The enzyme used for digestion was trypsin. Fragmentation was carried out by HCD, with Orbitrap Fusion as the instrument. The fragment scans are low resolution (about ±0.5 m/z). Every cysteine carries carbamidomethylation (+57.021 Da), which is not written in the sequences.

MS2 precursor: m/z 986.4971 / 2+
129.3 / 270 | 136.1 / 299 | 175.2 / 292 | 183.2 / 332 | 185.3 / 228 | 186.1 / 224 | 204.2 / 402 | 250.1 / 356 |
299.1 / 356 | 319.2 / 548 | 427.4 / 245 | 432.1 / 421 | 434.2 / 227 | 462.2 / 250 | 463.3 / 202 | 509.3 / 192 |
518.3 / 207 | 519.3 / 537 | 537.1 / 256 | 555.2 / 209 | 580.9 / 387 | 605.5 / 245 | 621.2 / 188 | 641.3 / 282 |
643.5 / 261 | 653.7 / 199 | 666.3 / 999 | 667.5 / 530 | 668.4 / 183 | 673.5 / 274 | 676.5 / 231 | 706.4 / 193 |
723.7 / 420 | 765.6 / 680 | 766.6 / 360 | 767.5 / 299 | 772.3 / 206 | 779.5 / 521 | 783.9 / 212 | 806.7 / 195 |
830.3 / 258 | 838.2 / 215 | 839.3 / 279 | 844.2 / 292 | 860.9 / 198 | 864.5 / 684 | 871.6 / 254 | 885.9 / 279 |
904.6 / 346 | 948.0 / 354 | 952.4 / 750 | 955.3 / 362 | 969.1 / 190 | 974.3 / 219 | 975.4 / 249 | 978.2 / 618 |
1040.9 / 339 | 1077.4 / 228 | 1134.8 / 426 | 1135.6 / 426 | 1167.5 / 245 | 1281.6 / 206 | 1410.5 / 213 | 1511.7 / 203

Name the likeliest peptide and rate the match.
{"LANYTQM[Oxidation]GGGVVVFSLDGK": 0.99}

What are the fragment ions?
136.1 immonium Y; 185.3 b2; 204.2 y2; 299.1 b3; 319.2 y3; 432.1 y4; 434.2 a4; 462.2 b4; 519.3 y5; 641.3 y13++; 666.3 y6; 667.5 y6 isotope; 673.5 b6-H2O; 765.6 y7; 766.6 y7 isotope; 864.5 y8; 952.4 b9; 1134.8 y12; 1281.6 y13

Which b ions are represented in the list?
b2, b3, b4 and b9.

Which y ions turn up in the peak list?
y2, y3, y4, y5, y6, y7, y8, y12 and y13.

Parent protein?
Methanol dehydrogenase, alpha subunit (mxaF, A0A1P8QPB7), residues 592 to 610; number of other genes with the same peptide: 1.

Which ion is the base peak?
The ion at m/z 666.3 is y6, corresponding to the last 6 residues (FSLDGK), charge 1+.